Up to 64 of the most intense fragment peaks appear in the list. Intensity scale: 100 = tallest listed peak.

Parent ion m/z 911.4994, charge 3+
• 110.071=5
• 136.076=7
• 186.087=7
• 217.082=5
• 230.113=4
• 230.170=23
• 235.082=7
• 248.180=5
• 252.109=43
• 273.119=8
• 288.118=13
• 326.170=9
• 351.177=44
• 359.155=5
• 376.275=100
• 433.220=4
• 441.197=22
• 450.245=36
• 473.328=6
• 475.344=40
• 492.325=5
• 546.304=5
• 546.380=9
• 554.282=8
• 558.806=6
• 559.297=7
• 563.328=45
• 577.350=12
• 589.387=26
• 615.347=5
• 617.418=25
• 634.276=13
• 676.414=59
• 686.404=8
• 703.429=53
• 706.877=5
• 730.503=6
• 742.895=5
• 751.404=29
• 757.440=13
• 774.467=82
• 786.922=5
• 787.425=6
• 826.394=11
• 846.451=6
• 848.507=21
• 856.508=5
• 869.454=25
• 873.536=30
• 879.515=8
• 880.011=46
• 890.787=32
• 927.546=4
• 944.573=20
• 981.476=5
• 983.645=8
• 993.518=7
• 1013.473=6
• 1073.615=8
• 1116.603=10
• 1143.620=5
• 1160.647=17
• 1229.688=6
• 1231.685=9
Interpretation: NHVVILPLDDLSNAASEAVANNVK[+229.1629] (prob. 99%)
Elemental formula: C116[13C]4H199N32[15N]O39 | Explained intensity: 76% | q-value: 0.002 | Protein: D-galactarate dehydratase (DQK91_14340, A0A6P1ZDD1) | Organism: Oceanidesulfovibrio marinus
Marked peaks: [(110.071, "Imm-H"), (186.087, "int NA"), (217.082, "int SE"), (230.113, "int AAS"), (230.170, "intact tag"), (235.082, "b2-NH3"), (252.109, "b2"), (273.119, "int SNA"), (288.118, "int ASE"), (326.170, "int PLD"), (351.177, "b3"), (359.155, "int AASE"), (376.275, "y1"), (433.220, "b4-NH3"), (441.197, "int PLDD"), (450.245, "b4"), (475.344, "y2"), (546.304, "b5-NH3"), (554.282, "int PLDDL"), (558.806, "b10++"), (563.328, "b5"), (589.387, "y3"), (615.347, "b11++"), (676.414, "b6"), (686.404, "y4-NH3"), (703.429, "y4"), (706.877, "b13-H2O++"), (742.895, "b14-NH3++"), (751.404, "b14++"), (757.440, "y5-NH3"), (774.467, "y5"), (786.922, "b15++"), (787.425, "b15++ isotope"), (856.508, "y6-NH3"), (873.536, "y6"), (927.546, "y7-NH3"), (944.573, "y7"), (1073.615, "y8"), (1116.603, "b10"), (1143.620, "y9-NH3"), (1160.647, "y9"), (1229.688, "b11"), (1231.685, "y10")]

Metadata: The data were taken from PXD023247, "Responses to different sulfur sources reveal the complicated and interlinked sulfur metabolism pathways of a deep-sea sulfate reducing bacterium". The specimen is from Oceanidesulfovibrio marinus. Conditions of this sample: run type: fraction series; strain: CS1; material: cells. Proteolysis was carried out with trypsin. Instrument: Q Exactive Plus (fragmentation by HCD).